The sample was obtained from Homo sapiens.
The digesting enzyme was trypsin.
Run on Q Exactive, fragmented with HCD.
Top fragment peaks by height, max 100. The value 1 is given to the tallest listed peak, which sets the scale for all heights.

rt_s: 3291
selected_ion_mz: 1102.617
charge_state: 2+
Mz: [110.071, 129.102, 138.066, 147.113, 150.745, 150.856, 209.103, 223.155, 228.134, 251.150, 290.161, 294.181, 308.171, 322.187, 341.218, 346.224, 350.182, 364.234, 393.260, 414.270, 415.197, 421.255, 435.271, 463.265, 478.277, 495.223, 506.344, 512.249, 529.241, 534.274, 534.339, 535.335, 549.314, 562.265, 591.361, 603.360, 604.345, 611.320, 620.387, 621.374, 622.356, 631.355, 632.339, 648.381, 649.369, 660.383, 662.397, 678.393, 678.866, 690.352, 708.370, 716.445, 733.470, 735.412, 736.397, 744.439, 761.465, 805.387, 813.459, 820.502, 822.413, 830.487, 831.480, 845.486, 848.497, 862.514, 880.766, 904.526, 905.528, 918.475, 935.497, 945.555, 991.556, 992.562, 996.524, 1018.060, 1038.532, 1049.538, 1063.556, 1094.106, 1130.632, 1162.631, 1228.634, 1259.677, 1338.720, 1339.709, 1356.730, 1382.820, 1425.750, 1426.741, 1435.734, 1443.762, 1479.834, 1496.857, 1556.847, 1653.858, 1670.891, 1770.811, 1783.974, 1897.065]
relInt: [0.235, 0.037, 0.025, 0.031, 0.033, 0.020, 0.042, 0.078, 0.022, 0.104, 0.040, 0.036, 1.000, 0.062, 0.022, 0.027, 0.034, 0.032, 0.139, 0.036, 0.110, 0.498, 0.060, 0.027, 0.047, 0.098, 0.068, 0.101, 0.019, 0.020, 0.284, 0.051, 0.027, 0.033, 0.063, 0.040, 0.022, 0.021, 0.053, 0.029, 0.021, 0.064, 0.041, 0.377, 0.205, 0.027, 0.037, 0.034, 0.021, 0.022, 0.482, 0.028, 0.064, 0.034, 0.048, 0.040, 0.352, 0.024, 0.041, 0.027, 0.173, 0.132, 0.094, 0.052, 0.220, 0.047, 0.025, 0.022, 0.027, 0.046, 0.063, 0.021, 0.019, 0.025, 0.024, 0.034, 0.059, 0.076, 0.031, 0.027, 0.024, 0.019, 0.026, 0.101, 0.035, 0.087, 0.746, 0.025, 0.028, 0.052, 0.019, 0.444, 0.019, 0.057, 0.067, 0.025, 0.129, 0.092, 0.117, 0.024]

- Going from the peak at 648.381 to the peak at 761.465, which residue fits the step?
  The interval measures 113.084 and matches leucine or isoleucine (L/I), residue mass 113.084.

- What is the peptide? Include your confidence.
  VAHILNISPPLNLNPVW(diox)FK
How sure: probable, 90%

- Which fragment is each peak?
  110.07 -> imm. H | 129.10 -> y1-H2O | 147.11 -> y1 | 209.10 -> internal AH | 223.16 -> internal HI-CO | 228.13 -> internal LN | 251.15 -> internal HI | 290.16 -> b3-H2O | 294.18 -> y2 | 308.17 -> b3 | 322.19 -> internal AHI | 341.22 -> internal ILN | 364.23 -> internal HIL | 393.26 -> a4 | 415.20 -> internal PVW(diox) | 421.26 -> b4 | 435.27 -> internal AHIL | 478.28 -> internal HILN | 495.22 -> y3-NH3 | 506.34 -> a5 | 512.25 -> y3 | 529.24 -> internal NPVW(diox) | 534.34 -> b5 | 562.27 -> internal PVW(diox)F | 611.32 -> y4 | 620.39 -> a6 | 631.36 -> b6-NH3 | 648.38 -> b6 | 649.37 -> internal PPLNLN | 678.87 -> y11(2+) | 708.37 -> y5 | 733.47 -> a7 | 744.44 -> b7-NH3 | 761.47 -> b7 | 805.39 -> y6-NH3 | 820.50 -> a8 | 822.41 -> y6 | 830.49 -> b8-H2O | 848.50 -> b8 | 918.48 -> y7-NH3 | 935.50 -> y7 | 945.56 -> b9 | 1049.54 -> y8 | 1094.11 -> precursor-NH3(2+) | 1162.63 -> y9 | 1259.68 -> y10 | 1339.71 -> y11-NH3 | 1356.73 -> y11 | 1382.82 -> b13 | 1425.75 -> y12-H2O | 1426.74 -> y12-NH3 | 1443.76 -> y12 | 1479.83 -> b14-NH3 | 1496.86 -> b14 | 1556.85 -> y13 | 1653.86 -> y14-NH3 | 1670.89 -> y14 | 1783.97 -> y15 | 1897.07 -> y16

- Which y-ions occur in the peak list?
  y1, y2, y3, y4, y5, y6, y7, y8, y9, y10, y11, y12, y13, y14, y15 and y16.

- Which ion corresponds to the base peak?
  m/z 308.171, ion b3, the first 3 residues (VAH), charge 1+.

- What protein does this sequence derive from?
  Hydroxysteroid dehydrogenase-like protein 2 (HSDL2, Q6YN16), residues 145 to 163.